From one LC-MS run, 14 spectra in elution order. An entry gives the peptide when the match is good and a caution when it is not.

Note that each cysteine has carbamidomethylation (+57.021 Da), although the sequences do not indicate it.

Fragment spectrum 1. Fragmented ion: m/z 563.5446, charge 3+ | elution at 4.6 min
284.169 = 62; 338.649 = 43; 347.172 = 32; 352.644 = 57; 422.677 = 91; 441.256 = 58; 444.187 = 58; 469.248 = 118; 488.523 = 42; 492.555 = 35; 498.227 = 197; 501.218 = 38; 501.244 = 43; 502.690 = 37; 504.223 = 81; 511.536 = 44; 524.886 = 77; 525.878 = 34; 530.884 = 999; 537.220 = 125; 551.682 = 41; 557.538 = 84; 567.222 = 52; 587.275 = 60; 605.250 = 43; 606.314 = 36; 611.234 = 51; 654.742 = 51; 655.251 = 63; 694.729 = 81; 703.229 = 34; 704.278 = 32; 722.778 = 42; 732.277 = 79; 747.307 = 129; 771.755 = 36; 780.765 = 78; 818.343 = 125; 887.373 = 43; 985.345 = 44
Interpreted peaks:
284.169	y2 +HK
587.275	y5 +SSE
747.307	y6 +C
818.343	y7 +A
985.345	y8 +S[+79.9663]
611.234	y10(2+) +VH
654.742	y11(2+) +S
567.222	b5
704.278	b6 +H
352.644	b6(2+)
551.682	b9(2+) +S[+79.9663]AC
703.229	b12(2+) +SSE
771.755	b13(2+) +H
887.373	y8-H3PO4
444.187	y8-H3PO4(2+)
469.248	b5-H3PO4
606.314	b6-H3PO4
422.677	b8-H3PO4(2+)
502.690	b9-H3PO4(2+)
694.729	b12-NH3(2+)
722.778	b13-H3PO4(2+)
530.884	parent-H3PO4(3+)
557.538	parent-H2O(3+)
Potential peptides:
1. S[+79.9663]RGSVHS[+79.9663]ACSSEHK - 0.60
2. SRGS[+79.9663]VHS[+79.9663]ACSSEHK - 0.40
Same sequence; the site is what is uncertain.
Protein's organism: Homo sapiens

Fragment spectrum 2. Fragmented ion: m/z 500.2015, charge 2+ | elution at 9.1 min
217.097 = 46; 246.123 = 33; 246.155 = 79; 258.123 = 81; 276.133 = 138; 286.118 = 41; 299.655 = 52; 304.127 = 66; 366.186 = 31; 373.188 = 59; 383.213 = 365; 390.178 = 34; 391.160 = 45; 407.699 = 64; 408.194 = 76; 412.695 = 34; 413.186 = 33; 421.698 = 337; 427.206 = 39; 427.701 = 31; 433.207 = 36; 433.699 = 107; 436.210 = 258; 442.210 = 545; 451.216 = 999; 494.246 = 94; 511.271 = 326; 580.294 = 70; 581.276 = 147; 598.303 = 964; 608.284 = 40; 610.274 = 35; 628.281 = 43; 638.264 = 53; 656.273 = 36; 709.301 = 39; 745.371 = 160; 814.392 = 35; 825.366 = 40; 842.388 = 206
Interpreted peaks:
246.155	y2 +AR
383.213	y3 +H
511.271	y4 +Q
598.303	y5 +S
299.655	y5(2+)
745.371	y6 +F
373.188	y6(2+)
366.186	y3-NH3
494.246	y4-NH3
580.294	y5-H2O
581.276	y5-NH3
814.392	y7-H3PO4
407.699	y7-H3PO4(2+)
304.127	b3-H3PO4
391.160	b4-H3PO4
656.273	b6-H3PO4
451.216	parent-H3PO4(2+)
Potential peptides:
1. SS[+79.9663]FSQHAR - 0.90
2. S[+79.9663]SFSQHAR - 0.05
Same sequence; the site is what is uncertain.
Bond coverage: 5 of 7
Protein's organism: Homo sapiens

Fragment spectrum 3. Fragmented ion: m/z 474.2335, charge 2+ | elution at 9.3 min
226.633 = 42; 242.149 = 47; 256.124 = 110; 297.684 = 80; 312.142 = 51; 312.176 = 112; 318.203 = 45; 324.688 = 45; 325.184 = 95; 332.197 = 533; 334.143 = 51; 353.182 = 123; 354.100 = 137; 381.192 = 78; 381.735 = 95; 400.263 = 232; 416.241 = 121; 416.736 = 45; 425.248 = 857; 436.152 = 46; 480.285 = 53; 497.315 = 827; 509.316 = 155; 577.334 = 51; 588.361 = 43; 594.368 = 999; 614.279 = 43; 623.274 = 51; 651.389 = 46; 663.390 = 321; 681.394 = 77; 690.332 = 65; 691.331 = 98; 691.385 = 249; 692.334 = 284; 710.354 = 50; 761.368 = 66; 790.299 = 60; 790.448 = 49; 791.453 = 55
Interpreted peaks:
400.263	y3 +PKR
497.315	y4 +P
594.368	y5 +P
297.684	y5(2+)
761.368	y6 +S[+79.9663]
381.192	y6(2+)
354.100	b3 +SVS[+79.9663]
480.285	y4-NH3
577.334	y5-NH3
663.390	y6-H3PO4
332.197	y6-H3PO4(2+)
381.735	y7-H3PO4(2+)
256.124	b3-H3PO4
353.182	b4-H3PO4
425.248	parent-H3PO4(2+)
Potential peptides:
1. SVS[+79.9663]PPPKR - 0.98
Bond coverage: 4 of 7
Protein's organism: Homo sapiens

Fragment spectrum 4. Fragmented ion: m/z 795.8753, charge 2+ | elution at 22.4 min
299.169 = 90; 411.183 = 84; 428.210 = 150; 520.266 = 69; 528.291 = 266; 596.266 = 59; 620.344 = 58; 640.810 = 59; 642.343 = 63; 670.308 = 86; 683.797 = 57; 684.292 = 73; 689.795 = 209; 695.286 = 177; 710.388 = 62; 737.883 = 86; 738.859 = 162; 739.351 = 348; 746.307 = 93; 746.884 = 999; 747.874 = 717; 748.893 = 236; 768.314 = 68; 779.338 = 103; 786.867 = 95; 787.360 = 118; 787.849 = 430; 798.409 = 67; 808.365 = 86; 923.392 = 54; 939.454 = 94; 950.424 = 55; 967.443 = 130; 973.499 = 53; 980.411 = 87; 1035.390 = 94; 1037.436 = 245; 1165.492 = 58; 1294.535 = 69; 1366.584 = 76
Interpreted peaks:
520.266	y5
689.795	y12(2+)
642.343	b6
768.314	y7-H2O
640.810	y12-H3PO4(2+)
973.499	b9-H3PO4
670.308	b12-H2O(2+)
746.884	parent-H3PO4(2+)
786.867	parent-H2O(2+)
787.360	parent-NH3(2+)
Potential peptides:
1. IVADKDYS[+79.9663]VTANSK - 0.55

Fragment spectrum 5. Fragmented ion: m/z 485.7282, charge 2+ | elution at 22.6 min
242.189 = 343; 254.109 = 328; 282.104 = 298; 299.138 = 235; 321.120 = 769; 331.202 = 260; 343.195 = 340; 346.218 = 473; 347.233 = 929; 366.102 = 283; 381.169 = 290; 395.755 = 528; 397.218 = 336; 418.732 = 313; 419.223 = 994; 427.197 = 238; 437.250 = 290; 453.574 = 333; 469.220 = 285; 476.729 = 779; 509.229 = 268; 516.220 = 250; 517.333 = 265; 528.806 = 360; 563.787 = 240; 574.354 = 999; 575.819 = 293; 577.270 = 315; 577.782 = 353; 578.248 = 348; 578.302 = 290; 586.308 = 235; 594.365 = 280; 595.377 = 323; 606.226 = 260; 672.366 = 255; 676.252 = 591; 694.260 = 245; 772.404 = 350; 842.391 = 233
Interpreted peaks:
347.233	y3 +SLK
517.333	y5 +AV
574.354	y6 +G
842.391	y8 +S[+79.9663]T
242.189	y2-H2O
299.138	b3-H3PO4
427.197	b5-H3PO4
606.226	b6-H2O
476.729	parent-H2O(2+)
Potential peptides:
1. QS[+79.9663]TGAVSLK - 0.90
2. QST[+79.9663]GAVSLK - 0.10
Same sequence; the site is what is uncertain.
Bond coverage: 4 of 8
Protein's organism: Homo sapiens

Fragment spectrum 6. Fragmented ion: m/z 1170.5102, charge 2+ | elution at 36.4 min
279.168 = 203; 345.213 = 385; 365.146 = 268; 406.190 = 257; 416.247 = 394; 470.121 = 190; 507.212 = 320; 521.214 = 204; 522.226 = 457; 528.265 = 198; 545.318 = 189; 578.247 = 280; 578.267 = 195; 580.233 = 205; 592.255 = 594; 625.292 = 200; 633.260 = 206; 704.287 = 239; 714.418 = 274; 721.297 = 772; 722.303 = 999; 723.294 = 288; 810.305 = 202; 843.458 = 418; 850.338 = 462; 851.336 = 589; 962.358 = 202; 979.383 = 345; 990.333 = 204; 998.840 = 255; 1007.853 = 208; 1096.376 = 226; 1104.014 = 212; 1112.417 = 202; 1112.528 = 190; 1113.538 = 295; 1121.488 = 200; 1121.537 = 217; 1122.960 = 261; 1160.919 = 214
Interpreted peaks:
345.213	y3 +PTK
416.247	y4 +A
714.418	y7 +GLQ
843.458	y8 +E
1121.537	parent-H3PO4(2+)
Potential peptides:
1. NTSSPEAAAEGDS[+79.9663]TVEGLQAPTK - 0.30
2. NTSS[+79.9663]PEAAAEGDSTVEGLQAPTK - 0.20
3. NTSSPEAAAEGDST[+79.9663]VEGLQAPTK - 0.10
Same sequence; the site is what is uncertain.

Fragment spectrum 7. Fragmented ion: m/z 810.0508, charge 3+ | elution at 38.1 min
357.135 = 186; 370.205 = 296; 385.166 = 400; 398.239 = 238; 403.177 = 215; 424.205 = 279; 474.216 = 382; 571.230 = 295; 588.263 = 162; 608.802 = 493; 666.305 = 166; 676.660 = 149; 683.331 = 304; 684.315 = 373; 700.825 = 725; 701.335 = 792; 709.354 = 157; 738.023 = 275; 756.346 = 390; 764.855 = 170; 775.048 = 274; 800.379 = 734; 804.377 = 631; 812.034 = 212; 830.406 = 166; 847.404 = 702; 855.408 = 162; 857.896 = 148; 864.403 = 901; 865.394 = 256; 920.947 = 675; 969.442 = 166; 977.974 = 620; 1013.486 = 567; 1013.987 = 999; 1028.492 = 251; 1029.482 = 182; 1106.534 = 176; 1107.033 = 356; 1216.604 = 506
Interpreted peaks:
398.239	y4
709.354	y7 +HSS
700.825	y13(2+)
764.855	y14(2+) +Q
800.379	y15(2+) +A
864.403	y16(2+) +Q
920.947	y17(2+) +L
977.974	y18(2+) +N
1013.486	y19(2+) +A
1106.534	y21(2+) +SV
738.023	y21(3+)
403.177	b4
474.216	b5 +A
588.263	b6 +N
701.335	b7 +L
1028.492	b10 +QAQ
756.346	y14-NH3(2+)
855.408	y16-H2O(2+)
969.442	y18-NH3(2+)
385.166	b4-H2O
571.230	b6-NH3
683.331	b7-H2O
684.315	b7-NH3
804.377	parent-NH3(3+)
1013.987	y19(2+) iso1
1107.033	y21(2+) iso1
Potential peptides:
1. SESVANLQAQPSLNS[+79.9663]IHSSPGPK - 0.45
2. SESVANLQAQPS[+79.9663]LNSIHSSPGPK - 0.40
3. SESVANLQAQPSLNSIHSS[+79.9663]PGPK - 0.10
Same sequence; the site is what is uncertain.
Protein's organism: Homo sapiens

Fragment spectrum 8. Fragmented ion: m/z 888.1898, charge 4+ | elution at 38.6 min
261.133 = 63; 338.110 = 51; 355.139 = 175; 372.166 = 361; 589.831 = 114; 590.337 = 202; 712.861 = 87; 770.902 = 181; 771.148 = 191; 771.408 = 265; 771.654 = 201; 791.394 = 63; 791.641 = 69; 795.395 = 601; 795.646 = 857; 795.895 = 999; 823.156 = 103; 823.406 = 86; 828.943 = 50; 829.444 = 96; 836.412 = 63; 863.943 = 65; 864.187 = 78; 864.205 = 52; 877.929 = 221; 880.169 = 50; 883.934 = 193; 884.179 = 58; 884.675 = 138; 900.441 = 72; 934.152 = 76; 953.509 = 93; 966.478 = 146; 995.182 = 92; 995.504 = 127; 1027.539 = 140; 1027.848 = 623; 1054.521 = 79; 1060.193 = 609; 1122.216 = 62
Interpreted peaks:
953.509	y8
589.831	y10(2+) +PK
877.929	y15(2+)
900.441	y24(3+)
966.478	y26(3+) +PT
995.504	y27(3+) +S
1027.848	y28(3+) +P
1060.193	y29(3+) +P
795.395	y29(4+)
372.166	b3 +WGQ
1054.521	b20(2+)
712.861	y12-H2O(2+)
828.943	y15-H3PO4(2+)
355.139	b3-NH3
883.934	parent-NH3(4+)
795.646	y29(4+) iso1
795.895	y29(4+) iso2
829.444	y15-H3PO4(2+) iso1
884.179	parent-NH3(4+) iso1
Potential peptides:
1. WGQPPSPTPVPRPPDADPNTPS[+79.9663]PKPLEGRPER - 0.70
2. WGQPPSPTPVPRPPDADPNT[+79.9663]PSPKPLEGRPER - 0.20
Same sequence; the site is what is uncertain.
Protein's organism: Homo sapiens

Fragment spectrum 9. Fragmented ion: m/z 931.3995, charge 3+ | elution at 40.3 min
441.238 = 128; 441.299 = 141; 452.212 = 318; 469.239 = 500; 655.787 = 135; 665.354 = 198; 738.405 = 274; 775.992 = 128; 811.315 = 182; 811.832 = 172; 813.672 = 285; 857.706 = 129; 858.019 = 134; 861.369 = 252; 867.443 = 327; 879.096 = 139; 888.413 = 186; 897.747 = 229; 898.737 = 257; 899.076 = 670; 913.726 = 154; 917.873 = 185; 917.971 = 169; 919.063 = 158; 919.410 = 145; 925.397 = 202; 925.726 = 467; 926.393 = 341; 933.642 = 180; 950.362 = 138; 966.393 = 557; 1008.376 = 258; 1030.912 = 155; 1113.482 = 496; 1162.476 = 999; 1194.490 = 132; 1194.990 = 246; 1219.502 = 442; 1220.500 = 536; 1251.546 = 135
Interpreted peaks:
811.315	y13(2+)
950.362	y15(2+) +YD
1162.476	y19(2+)
1219.502	y20(2+) +N
469.239	b5
665.354	b7 +PV
1113.482	y19-H3PO4(2+)
452.212	b5-NH3
898.737	parent-H3PO4(3+)
925.397	parent-H2O(3+)
925.726	parent-NH3(3+)
899.076	parent-H3PO4(3+) iso1
Potential peptides:
1. GPSLNPVLDYDHGSRSQES[+79.9663]GYYDR - 0.40
2. GPSLNPVLDYDHGSRS[+79.9663]QESGYYDR - 0.05
Same sequence; the site is what is uncertain.

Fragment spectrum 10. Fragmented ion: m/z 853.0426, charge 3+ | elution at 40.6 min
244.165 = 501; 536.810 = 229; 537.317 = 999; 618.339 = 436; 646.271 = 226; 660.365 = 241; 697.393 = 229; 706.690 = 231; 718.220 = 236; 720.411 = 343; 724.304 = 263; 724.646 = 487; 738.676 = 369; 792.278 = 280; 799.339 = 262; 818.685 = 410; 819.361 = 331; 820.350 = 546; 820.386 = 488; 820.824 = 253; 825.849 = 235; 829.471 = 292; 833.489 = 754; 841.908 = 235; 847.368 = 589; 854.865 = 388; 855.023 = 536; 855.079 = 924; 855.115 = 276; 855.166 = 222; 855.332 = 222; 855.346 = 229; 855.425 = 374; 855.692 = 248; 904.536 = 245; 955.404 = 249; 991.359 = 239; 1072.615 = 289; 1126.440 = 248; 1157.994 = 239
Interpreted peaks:
244.165	y2 +PK
720.411	y6
833.489	y7 +L
904.536	y8 +A
1072.615	y10 +PA
536.810	y10(2+)
618.339	y11(2+) +Y
991.359	b8
820.386	parent-H3PO4(3+)
847.368	parent-NH3(3+)
Potential peptides:
1. VPSYDS[+79.9663]FDSEDYPAALPNHKPK - 0.25
2. VPSYDSFDS[+79.9663]EDYPAALPNHKPK - 0.25
3. VPS[+79.9663]YDSFDSEDYPAALPNHKPK - 0.20
4. VPSY[+79.9663]DSFDSEDYPAALPNHKPK - 0.15
Same sequence; the site is what is uncertain.
Protein's organism: Homo sapiens

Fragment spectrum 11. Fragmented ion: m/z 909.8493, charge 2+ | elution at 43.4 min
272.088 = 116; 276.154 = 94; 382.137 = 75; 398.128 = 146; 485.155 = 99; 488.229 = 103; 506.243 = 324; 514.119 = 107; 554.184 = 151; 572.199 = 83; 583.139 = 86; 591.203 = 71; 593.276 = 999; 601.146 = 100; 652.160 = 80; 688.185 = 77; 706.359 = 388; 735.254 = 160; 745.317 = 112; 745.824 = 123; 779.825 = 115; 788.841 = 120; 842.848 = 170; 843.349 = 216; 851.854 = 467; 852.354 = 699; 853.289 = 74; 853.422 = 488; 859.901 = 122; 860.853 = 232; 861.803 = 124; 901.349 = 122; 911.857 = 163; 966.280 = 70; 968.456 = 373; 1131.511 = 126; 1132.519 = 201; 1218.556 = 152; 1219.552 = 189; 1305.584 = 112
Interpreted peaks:
276.154	y2 +EK
506.243	y4 +TE
593.276	y5 +S
706.359	y6 +L
853.422	y7 +F
968.456	y8 +D
1131.511	y9 +Y
1218.556	y10 +S
1305.584	y11 +S
514.119	b5
601.146	b6 +S
688.185	b7 +S
966.280	b9 +YD
488.229	y4-H2O
745.317	y13-H3PO4(2+)
788.841	y14-H3PO4(2+)
583.139	b6-H2O
860.853	parent-H3PO4(2+)
901.349	parent-NH3(2+)
745.824	y13-H3PO4(2+) iso1
1219.552	y10 iso1
Potential peptides:
1. SGSS[+79.9663]DSSYDFLSTEEK - 0.80
2. SGS[+79.9663]SDSSYDFLSTEEK - 0.15
Same sequence; the site is what is uncertain.
Protein's organism: Homo sapiens

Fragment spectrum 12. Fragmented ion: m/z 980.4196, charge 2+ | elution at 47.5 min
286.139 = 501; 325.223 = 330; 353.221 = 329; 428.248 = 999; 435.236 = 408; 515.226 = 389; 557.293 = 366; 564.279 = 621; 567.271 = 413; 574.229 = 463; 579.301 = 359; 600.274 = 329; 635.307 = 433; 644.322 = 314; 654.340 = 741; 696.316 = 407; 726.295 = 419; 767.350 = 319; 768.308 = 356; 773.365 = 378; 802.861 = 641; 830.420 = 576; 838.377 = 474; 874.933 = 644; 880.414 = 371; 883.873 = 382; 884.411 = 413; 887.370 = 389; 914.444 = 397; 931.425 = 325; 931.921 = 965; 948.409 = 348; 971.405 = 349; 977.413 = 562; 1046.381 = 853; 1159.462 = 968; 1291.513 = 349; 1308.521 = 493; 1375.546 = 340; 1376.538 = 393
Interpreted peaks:
435.236	y3 +LM[+15.9949]R
564.279	y4 +E
635.307	y5 +A
1046.381	y8 +DS[+79.9663]E
1159.462	y9 +L
1375.546	y11 +SE
914.444	b9
948.409	y8-H3PO4
567.271	b6-H2O
931.425	parent-H3PO4(2+)
971.405	parent-H2O(2+)
286.139	internal GLD
1376.538	y11 iso1
Potential peptides:
1. GIGLDESELDS[+79.9663]EAELM[+15.9949]R - 0.90
Bond coverage: 6 of 16
Protein's organism: Homo sapiens

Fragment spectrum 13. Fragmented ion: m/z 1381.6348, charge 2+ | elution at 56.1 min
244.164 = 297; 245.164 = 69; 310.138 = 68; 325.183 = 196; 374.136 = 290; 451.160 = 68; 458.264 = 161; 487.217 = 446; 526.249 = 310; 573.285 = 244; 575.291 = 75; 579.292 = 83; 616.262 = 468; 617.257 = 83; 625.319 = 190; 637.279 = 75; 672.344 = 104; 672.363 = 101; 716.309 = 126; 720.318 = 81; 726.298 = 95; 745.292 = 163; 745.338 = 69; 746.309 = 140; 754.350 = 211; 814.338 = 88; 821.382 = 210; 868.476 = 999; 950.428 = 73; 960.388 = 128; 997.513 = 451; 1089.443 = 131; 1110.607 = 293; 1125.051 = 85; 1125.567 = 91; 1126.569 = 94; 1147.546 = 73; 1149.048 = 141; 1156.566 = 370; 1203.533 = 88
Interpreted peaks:
244.164	y2 +PK
458.264	y4 +DV
573.285	y5 +D
672.363	y6 +V
868.476	y8 +PV
997.513	y9 +E
1110.607	y10 +L
1156.566	y20(2+)
451.160	b4
1147.546	y20-H2O(2+)
374.136	internal PEM[+15.9949]
526.249	internal PVVDD
616.262	internal PEM[+15.9949]LE
625.319	internal PVVDDV
Potential peptides:
1. S[+79.9663]SPVPEM[+15.9949]LEESQELLEPVVDDVPK - 0.50
2. SS[+79.9663]PVPEM[+15.9949]LEESQELLEPVVDDVPK - 0.40
Same sequence; the site is what is uncertain.
Protein's organism: Homo sapiens

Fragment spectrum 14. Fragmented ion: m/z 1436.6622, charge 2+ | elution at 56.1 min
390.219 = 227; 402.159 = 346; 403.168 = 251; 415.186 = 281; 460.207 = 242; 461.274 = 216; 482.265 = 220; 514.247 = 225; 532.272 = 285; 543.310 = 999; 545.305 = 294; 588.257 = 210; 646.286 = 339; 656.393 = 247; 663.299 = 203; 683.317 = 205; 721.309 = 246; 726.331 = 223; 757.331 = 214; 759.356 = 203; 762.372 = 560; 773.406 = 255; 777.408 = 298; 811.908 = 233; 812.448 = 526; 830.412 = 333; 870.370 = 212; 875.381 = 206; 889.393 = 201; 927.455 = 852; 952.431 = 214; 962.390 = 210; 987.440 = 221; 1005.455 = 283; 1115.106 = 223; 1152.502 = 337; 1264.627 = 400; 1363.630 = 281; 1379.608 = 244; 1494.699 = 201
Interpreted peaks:
543.310	y5
656.393	y6 +L
1379.608	y12
762.372	b7
1005.455	b9 +QD
1152.502	b10 +F
812.448	y8-H3PO4
811.908	y15-H3PO4(2+)
987.440	b9-H2O
402.159	internal DTGQ
Potential peptides:
1. VFLEDTGQDFPLMPNEESS[+79.9663]LPAVEK - 0.65
2. VFLEDTGQDFPLMPNEES[+79.9663]SLPAVEK - 0.25
Same sequence; the site is what is uncertain.
Protein's organism: Homo sapiens

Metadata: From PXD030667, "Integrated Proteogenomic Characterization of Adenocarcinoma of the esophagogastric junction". The specimen is from Homo sapiens. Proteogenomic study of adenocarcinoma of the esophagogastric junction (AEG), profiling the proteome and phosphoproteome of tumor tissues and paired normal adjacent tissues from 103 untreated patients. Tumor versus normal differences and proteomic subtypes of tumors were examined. The protease used was trypsin. MS instrument: autoflex.